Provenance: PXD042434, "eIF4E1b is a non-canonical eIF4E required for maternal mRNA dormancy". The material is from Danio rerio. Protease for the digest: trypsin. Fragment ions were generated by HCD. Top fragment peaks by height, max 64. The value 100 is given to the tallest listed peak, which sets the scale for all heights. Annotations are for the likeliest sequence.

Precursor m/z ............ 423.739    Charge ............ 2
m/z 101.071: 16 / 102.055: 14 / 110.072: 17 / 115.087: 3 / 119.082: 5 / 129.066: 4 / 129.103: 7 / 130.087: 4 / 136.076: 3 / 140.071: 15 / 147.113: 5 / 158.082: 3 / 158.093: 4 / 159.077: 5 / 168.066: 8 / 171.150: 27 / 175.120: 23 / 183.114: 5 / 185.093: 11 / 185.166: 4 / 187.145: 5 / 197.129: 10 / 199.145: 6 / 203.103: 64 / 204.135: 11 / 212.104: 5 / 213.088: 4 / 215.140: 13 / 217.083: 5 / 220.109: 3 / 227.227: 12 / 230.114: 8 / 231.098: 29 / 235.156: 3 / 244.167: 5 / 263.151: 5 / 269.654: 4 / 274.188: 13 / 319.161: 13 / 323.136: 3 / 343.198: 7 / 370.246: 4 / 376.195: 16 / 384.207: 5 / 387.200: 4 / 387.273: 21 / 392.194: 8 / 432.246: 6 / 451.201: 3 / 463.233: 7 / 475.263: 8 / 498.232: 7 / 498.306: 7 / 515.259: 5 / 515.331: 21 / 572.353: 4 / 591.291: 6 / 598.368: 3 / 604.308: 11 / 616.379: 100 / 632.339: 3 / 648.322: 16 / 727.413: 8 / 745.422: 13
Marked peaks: y5 616.379; a2 203.103; b2 231.098; y1 175.120; y3 387.273; y4 515.331; immonium Q 101.071; immonium E 102.055; y2 274.188; y6 745.422; y6-H2O 727.413; int(TQ) 230.114; int(TQL) 343.198; y4-NH3 498.306; int(TQ-H2O) 212.104; y1-NH3 158.093; b2-H2O 213.088; y3-NH3 370.246; y5-H2O 598.368
Leading candidate: TETQLVR (prob. 99%)
PTMs: none | Explained intensity: 52% | Backbone bonds with an ion: 6 of 6 | Protein: Uncharacterized protein LOC100101650 precursor (a2m3b, F1QIP9) | Position in protein: 88-94